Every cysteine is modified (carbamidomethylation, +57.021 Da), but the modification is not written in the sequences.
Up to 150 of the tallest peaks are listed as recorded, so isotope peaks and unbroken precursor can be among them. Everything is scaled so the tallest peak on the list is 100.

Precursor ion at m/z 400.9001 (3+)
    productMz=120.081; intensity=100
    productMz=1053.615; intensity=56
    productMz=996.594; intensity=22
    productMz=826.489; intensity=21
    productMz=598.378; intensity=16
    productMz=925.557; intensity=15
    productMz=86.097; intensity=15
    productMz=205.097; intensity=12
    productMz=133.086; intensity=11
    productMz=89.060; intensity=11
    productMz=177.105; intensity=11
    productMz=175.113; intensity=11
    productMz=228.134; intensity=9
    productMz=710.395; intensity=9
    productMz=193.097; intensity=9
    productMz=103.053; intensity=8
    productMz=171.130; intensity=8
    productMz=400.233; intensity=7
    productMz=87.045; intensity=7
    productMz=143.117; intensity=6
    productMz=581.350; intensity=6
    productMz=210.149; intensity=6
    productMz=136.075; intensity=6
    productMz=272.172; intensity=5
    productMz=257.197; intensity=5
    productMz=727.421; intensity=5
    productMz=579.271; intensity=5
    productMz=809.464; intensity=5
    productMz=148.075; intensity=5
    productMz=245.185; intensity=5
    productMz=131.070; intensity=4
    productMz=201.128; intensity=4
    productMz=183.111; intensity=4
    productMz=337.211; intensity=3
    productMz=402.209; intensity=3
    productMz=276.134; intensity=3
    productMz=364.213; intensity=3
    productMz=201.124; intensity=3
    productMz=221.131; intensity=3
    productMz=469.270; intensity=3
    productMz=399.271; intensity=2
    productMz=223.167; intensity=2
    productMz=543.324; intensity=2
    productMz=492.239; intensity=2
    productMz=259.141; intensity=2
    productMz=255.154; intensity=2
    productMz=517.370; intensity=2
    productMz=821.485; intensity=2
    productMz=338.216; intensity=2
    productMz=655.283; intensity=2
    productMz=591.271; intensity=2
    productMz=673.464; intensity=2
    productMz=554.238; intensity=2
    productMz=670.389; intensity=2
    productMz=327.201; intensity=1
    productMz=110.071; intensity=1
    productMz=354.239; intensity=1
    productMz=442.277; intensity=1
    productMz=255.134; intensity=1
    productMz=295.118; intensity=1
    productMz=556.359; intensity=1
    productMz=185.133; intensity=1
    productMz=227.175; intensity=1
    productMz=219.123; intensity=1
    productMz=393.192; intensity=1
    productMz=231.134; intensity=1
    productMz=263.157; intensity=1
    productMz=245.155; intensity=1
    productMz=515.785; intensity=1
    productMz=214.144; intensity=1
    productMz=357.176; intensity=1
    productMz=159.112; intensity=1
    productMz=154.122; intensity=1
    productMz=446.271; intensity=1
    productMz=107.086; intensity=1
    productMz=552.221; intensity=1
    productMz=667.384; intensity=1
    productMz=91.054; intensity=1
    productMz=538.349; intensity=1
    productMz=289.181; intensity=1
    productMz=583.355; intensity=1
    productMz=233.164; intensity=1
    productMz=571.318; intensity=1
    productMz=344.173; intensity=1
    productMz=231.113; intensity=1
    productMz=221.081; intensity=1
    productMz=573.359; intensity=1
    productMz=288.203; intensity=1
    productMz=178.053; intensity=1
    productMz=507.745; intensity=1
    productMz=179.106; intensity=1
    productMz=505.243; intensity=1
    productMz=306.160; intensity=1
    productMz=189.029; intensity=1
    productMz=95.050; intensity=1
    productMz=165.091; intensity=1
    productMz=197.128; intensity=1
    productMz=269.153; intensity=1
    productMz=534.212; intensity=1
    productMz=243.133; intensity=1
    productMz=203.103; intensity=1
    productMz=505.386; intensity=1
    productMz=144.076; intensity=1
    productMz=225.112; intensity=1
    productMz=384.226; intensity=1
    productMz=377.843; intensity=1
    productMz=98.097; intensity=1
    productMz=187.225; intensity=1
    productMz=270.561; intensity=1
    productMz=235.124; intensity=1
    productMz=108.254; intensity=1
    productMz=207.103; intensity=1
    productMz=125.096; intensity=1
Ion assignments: y2 +PR = 272.172 | y5 +GLR = 598.378 | y6 +E = 727.421 | y6++ = 364.213 | y7 +V = 826.489 | y8 +V = 925.557 | y9 +A = 996.594 | y10 +G = 1053.615 | b2 +FG = 205.097 | b3 +A = 276.134 | y5-NH3 = 581.350 | y6-NH3 = 710.395 | y7-NH3 = 809.464 | a2 = 177.105 | internal GAV = 228.134 | internal GAVV = 327.201 | immonium L/I = 86.097 | immonium F = 120.081
Call: FGAVVEGLRPR
Probability: 99%
Lower-ranked matches: n/a
Modifications: none
Formula: C54H89N17O14
Calculated monoisotopic mass: 1199.6775 Da
Mass error: +0.8 ppm
Explained intensity: 60%
Stretches of unproven order: G7-R9, P10-R11

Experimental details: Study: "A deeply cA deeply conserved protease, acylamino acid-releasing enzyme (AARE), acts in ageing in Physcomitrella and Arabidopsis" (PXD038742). Protonema extracts; anti-GFP (GFP-Trap) immunoprecipitation of Citrine-tagged AARE; SDS-PAGE band excision or on-bead trypsin digestion, C18 StageTips; nanoLC-MS/MS on Orbitrap Q Exactive Plus; Mascot and MaxQuant label-free quantification. Sample details: organism: Physcomitrella patens. Protease used: trypsin.